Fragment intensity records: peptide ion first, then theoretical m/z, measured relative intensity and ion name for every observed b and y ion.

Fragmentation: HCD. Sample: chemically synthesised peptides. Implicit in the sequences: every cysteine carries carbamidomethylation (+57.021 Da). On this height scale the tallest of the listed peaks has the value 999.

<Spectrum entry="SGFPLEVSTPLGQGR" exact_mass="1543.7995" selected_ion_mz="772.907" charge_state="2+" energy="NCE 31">
<mass_to_charge>815.4370 627.3461 627.3573 914.5054 1043.5480 1253.6848 1156.6321 728.4050 175.1190 631.3086 292.1292 417.2205 389.1819 232.1404 502.2660 360.1990 700.8802 730.3770</mass_to_charge>
<int>999 957 957 706 685 367 251 236 151 95 84 73 70 62 47 31 31 27</int>
<ion>"y8" "y12^2+" "y6" "y9" "y10" "y12" "y11" "y7" "y1" "b6" "b3" "y4" "b4" "y2" "b5" "y3" "y13^2+" "b7"</ion>
</Spectrum>

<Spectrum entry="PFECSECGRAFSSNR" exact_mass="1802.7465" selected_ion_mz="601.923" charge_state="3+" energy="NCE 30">
<mass_to_charge>780.3199 853.8541 715.7986 245.1284 635.7833 527.7460 374.1711 592.2673 175.1190 681.3315 463.2259 610.2944 447.7307 534.2017 750.2763 376.1939 419.2199 289.1619</mass_to_charge>
<int>999 796 460 180 168 82 73 45 39 31 30 21 16 15 9 5 3 3</int>
<ion>"y13^2+" "y14^2+" "y12^2+" "b2" "y11^2+" "y9^2+" "b3" "y10^2+" "y1" "y6" "y4" "y5" "y8^2+" "b4" "b6" "y3" "y7^2+" "y2"</ion>
</Spectrum>

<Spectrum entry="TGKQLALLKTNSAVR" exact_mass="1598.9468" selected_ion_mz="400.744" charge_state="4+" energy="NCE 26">
<mass_to_charge>501.3087 444.7667 388.2247 647.3471 536.8273 528.3140 775.4421 500.3070 415.2299 599.3511 274.1874 546.2994 345.2245 432.2565 175.1190 300.1792 593.3693 287.1714 657.3986 481.2998 334.5416 888.5261 264.6606 527.8346 159.0764 584.8561 712.4352 216.6319 356.7213 208.1186 825.5193 628.3721 324.1772 713.4248 296.8469 173.1159</mass_to_charge>
<int>999 696 689 637 518 295 267 249 236 198 167 159 130 113 102 95 87 78 76 53 53 53 52 42 39 27 23 17 15 12 12 11 9 8 6 5</int>
<ion>"y9^2+" "y8^2+" "y7^2+" "y6" "y10^2+" "b5" "y7" "y14^3+" "b4" "b6" "y2" "y5" "y3" "y4" "y1" "b6^2+" "y11^2+" "b3" "y12^2+" "y13^3+" "y9^3+" "y8" "b5^2+" "b10^2+" "b2" "b11^2+" "b7" "y4^2+" "b7^2+" "b4^2+" "b8" "b12^2+" "y6^2+" "b14^2+" "y8^3+" "y3^2+"</ion>
</Spectrum>

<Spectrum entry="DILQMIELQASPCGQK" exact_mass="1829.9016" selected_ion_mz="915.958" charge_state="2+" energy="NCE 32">
<mass_to_charge>589.2762 676.3083 1117.5306 229.1183 747.3454 1230.6147 988.4880 470.2609 601.3014 875.4040 342.2024 1361.6552 147.1128 843.4280 332.1928 714.3855 492.2235 1489.7137 275.1714 956.5121</mass_to_charge>
<int>999 492 470 419 384 363 299 292 249 249 248 213 131 127 118 113 73 68 59 29</int>
<ion>"y5" "y6" "y10" "b2" "y7" "y11" "y9" "b4" "b5" "y8" "b3" "y12" "y1" "b7" "y3" "b6" "y4" "y13" "y2" "b8"</ion>
</Spectrum>

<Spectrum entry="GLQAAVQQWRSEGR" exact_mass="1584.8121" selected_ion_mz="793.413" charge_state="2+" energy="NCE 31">
<mass_to_charge>232.1404 1354.6863 299.1714 441.2456 370.2085 448.2150 175.1190 540.3140 708.3605 1411.7076 644.3312 171.1128 1138.6116 361.1830 608.8127 1145.5811 668.3726 1046.5126 1225.6437 523.7599</mass_to_charge>
<int>999 572 354 349 313 231 230 213 183 151 131 127 101 59 48 45 45 37 36 34</int>
<ion>"y2" "b12" "b3" "b5" "b4" "y4" "y1" "b6" "y12^2+" "b13" "y11^2+" "b2" "b10" "y3" "y10^2+" "y9" "b7" "y8" "b11" "y8^2+"</ion>
</Spectrum>

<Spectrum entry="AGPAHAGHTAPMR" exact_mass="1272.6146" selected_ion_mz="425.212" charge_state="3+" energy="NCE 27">
<mass_to_charge>403.2122 489.2403 524.7589 573.2853 575.2970 601.7960 474.2493 350.1697 400.6935 129.0659</mass_to_charge>
<int>999 862 790 735 291 250 227 219 187 166</int>
<ion>"y3" "y9^2+" "y10^2+" "y11^2+" "y5" "y12^2+" "y4" "b8^2+" "b9^2+" "b2"</ion>
</Spectrum>

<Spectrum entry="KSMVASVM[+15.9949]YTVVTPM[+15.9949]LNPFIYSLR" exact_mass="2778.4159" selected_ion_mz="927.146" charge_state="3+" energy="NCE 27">
<mass_to_charge>683.8630 1366.7188 895.5036 1413.7117 1009.5466 734.3868 1213.5956 538.2984 1467.7665 1312.6639 707.3594 1114.5271 1122.6306 850.4161 557.7672 703.3807 1013.4794 517.2803 375.2350 1269.6660 1566.8348 446.2432 448.2554 607.3014 507.2434 656.8356 425.7117 175.1190 829.4036</mass_to_charge>
<int>999 742 686 306 306 262 249 234 221 220 199 168 154 143 136 133 101 97 90 86 85 69 67 67 64 62 50 49 49</int>
<ion>"y11^2+" "y11" "y7" "b13" "y8" "y12^2+" "b11" "y4" "y12" "b12" "b13^2+" "b10" "y9" "b8" "b10^2+" "b7" "b9" "b5" "y3" "y10" "y13" "b4" "y7^2+" "b11^2+" "b9^2+" "b12^2+" "b8^2+" "y1" "b15^2+"</ion>
</Spectrum>

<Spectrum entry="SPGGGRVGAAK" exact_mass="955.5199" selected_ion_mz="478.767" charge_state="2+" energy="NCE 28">
<mass_to_charge>435.2512 147.1128 772.4424 810.4217 386.7249 185.0921 715.4210 218.1499 739.3846</mass_to_charge>
<int>999 472 448 217 155 155 104 60 34</int>
<ion>"y10^2+" "y1" "y9" "b10" "y9^2+" "b2" "y8" "y2" "b9"</ion>
</Spectrum>

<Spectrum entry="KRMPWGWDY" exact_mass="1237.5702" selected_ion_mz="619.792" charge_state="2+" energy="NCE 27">
<mass_to_charge>529.2554 471.7420 297.1081 942.4767 699.3759 756.3974 182.0812 1057.5037 416.2438 823.3409 285.2033 954.3815 1110.4825 483.1874 513.2966 378.7023 350.1916 540.2089 726.2882</mass_to_charge>
<int>999 220 184 157 152 131 105 88 65 50 46 44 35 23 22 20 15 10 10</int>
<ion>"b8^2+" "b7^2+" "y2" "b7" "b5" "b6" "y1" "b8" "b3" "y6" "b2" "y7" "y8" "y3" "b4" "b6^2+" "b5^2+" "y4" "y5"</ion>
</Spectrum>